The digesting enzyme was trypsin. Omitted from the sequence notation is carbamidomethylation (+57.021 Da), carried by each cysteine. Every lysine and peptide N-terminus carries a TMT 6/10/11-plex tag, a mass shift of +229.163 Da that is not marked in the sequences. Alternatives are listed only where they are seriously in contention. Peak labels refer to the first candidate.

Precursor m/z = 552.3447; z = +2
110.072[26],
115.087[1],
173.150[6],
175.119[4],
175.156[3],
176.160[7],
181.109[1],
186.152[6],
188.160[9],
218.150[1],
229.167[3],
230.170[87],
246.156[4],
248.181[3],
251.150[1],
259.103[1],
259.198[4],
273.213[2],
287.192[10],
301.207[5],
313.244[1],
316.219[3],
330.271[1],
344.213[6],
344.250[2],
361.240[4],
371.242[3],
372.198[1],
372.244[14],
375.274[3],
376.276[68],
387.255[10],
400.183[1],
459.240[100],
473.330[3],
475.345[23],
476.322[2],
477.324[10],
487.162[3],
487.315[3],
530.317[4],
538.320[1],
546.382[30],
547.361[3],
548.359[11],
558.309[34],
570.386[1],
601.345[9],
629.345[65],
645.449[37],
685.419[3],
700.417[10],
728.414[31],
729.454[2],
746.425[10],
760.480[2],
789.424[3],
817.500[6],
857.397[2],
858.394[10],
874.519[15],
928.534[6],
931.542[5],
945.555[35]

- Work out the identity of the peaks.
  230.170 = intact tag, 259.198 = a1, 287.192 = b1, 316.219 = a2, 344.213 = b2, 376.276 = y1, 459.240 = b3, 475.345 = y2, 530.317 = a4, 546.382 = y3, 558.309 = b4, 629.345 = b5, 645.449 = y4, 700.417 = a6, 728.414 = b6, 760.480 = y5, 817.500 = y6

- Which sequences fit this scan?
  GGDVAVK
How sure: almost certain, 99%

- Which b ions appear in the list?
  b1, b2, b3, b4, b5 and b6.

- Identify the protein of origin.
  Activin receptor type-1B (ACVR1B, P36896), residues 228 to 234.

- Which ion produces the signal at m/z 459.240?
  m/z 459.240 corresponds to b3, i.e. the first 3 residues (GGD), charge 1+.

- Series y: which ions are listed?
  y1, y2, y3, y4, y5 and y6.